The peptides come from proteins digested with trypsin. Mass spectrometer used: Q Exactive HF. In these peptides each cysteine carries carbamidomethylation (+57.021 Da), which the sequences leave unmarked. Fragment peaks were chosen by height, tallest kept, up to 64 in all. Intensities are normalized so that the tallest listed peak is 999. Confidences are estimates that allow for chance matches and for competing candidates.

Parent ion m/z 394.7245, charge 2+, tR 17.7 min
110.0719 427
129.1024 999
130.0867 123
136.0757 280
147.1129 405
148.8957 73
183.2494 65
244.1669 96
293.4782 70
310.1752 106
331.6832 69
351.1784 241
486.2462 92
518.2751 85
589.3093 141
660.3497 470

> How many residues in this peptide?
7 residues long.

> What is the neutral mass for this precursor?
787.434 Da, calculated as (m/z − 1.00728) × 2.

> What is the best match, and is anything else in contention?
#1 KAAAHYK: 99%

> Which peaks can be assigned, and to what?
147.1129 y1
310.1752 y2
518.2751 y4
589.3093 y5
660.3497 y6
129.1024 y1-H2O
130.0867 y1-NH3
351.1784 int(AAAH)
110.0719 Imm-H
136.0757 Imm-Y

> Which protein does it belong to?
PHD finger protein 6 (PHF6, Q8IWS0), residues 235 to 241.

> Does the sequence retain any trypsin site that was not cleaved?
Missed cleavages: 1; C-terminal to K1.

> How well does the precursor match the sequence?
Error in ppm: +0.5 (calculated m/z 394.7243).

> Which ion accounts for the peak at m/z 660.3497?
m/z 660.3497 is labelled y6, which refers to the last 6 residues (AAAHYK), charge 1+.